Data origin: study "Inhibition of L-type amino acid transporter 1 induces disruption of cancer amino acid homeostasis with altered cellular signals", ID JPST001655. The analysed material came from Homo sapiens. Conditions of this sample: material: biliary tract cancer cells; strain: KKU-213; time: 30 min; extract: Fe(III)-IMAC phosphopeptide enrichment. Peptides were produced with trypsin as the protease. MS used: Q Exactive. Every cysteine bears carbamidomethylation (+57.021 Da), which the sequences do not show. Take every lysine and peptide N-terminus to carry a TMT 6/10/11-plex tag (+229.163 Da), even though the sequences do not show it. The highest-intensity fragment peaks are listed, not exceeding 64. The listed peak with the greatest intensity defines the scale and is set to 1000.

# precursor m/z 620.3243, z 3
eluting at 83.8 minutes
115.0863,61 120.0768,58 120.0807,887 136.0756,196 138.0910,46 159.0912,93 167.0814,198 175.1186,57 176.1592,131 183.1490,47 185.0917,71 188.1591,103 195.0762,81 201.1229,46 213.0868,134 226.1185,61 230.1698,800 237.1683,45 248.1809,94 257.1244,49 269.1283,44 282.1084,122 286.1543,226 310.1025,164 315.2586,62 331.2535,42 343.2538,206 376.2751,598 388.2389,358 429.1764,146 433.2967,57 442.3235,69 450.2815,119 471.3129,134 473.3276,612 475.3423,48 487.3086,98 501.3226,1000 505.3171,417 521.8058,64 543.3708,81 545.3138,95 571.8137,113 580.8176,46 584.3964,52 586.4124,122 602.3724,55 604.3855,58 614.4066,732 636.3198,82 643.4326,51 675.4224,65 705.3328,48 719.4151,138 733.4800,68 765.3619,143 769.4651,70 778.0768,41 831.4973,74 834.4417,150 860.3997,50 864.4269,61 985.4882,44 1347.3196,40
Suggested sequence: TGLLFS[+79.9663]PDVDEK (prob. 0.98)
PTMs: phosphorylation on S6
Elemental formula: C75[13C]8H134N15[15N]2O28P
Explained intensity: 59%
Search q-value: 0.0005
Protein match: Rho GTPase-activating protein 11A (ARHGAP11A, Q6P4F7)
Taxon: Homo sapiens
Matched peaks: 501.32 [b3] | 120.08 [imm. F] | 230.17 [tag ion] | 614.41 [b4] | 473.33 [a3] | 376.28 [y1] | 505.32 [y2] | 388.24 [b2] | 834.44 [y5] | 719.42 [y4] | 213.09 [internal PD] | 586.41 [a4] | 487.31 [y2-H2O] | 185.09 [internal PD-CO]